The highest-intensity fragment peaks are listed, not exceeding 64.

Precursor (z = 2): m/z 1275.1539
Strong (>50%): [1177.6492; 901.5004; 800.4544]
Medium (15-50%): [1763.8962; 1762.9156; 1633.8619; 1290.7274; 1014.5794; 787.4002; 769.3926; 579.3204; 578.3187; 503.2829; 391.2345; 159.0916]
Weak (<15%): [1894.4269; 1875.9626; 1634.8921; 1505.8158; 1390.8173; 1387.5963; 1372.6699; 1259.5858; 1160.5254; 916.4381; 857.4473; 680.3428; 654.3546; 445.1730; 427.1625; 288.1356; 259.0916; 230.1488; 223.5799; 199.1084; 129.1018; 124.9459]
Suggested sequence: EEWTKLEEDVLYLTPTVEQVK
Probability correct: 0.99
Calculated monoisotopic mass: 2548.2949 Da; Precursor error: -0.6 ppm; Backbone bonds with an ion: 12 of 20; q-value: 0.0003; Source protein: Cytochrome b-c1 complex subunit 7 (LOC113502006, A0A7E5WG99); Observed mass: 2548.293 Da
Peak assignments:
503.2829 y4
800.4544 y7
901.5004 y8
1014.5794 y9
1177.6492 y10
1290.7274 y11
1633.8619 y14
1762.9156 y15
1875.9626 y16
259.0916 b2
445.1730 b3
787.4002 b6
916.4381 b7
1160.5254 b9
1259.5858 b10
1372.6699 b11
129.1018 y1-H2O
427.1625 b3-H2O
769.3926 b6-H2O
199.1084 internal TP
230.1488 internal TK
288.1356 internal WT
159.0916 immonium W

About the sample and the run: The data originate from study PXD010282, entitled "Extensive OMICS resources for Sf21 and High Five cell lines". Organisms in this study: Spodoptera frugiperda and Trichoplusia ni. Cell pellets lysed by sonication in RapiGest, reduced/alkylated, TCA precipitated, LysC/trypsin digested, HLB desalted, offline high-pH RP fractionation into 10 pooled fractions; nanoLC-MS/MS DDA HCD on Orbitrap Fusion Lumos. Sample conditions: strain: High Five; material: cells; extract: tryptic peptides, high pH reversed-phase prefractionated; method: MaxQuant Andromeda peak list, HCD FTMS. Protease used: trypsin. Fragment peaks have been charge-reduced to 1+ wherever their charge could be determined.